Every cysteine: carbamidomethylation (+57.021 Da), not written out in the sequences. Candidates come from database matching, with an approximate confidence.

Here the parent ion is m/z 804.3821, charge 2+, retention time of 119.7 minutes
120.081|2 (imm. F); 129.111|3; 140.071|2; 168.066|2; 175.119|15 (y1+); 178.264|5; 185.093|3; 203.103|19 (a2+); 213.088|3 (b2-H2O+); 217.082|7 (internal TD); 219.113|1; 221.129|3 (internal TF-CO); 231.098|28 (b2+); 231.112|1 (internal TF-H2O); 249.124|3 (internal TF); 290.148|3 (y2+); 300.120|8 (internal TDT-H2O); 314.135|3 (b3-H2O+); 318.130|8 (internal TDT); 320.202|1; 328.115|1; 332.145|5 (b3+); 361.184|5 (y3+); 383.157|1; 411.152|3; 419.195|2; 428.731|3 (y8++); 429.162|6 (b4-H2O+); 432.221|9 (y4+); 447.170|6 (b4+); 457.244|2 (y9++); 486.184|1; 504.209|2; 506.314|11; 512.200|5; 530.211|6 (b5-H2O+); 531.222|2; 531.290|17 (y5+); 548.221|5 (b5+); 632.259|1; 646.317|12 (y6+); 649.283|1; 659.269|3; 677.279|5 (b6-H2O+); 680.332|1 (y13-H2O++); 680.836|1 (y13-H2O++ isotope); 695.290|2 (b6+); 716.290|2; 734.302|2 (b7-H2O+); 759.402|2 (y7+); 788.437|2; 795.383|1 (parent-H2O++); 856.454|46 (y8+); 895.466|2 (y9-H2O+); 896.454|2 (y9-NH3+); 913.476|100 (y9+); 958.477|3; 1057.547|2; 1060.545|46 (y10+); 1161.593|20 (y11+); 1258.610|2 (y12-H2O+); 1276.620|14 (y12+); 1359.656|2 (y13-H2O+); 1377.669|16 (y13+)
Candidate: TETDTFGPIDVAADR (prob. 0.99)
PTMs: none
Bond coverage: 13 of 14
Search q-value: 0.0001
Organism: Rhizobium etli
Measured neutral mass: 1606.750 Da

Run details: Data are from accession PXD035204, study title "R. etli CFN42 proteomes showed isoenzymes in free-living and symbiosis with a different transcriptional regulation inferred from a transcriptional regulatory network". Source species: Rhizobium etli CFN 42. Sample details: strain: CFN42; material: free-living cells; setting: free-living culture; time: 6 h growth; medium: minimal medium with ammonium chloride and succinate. Protease used: trypsin. The spectra come from LTQ, and fragmentation was by HCD.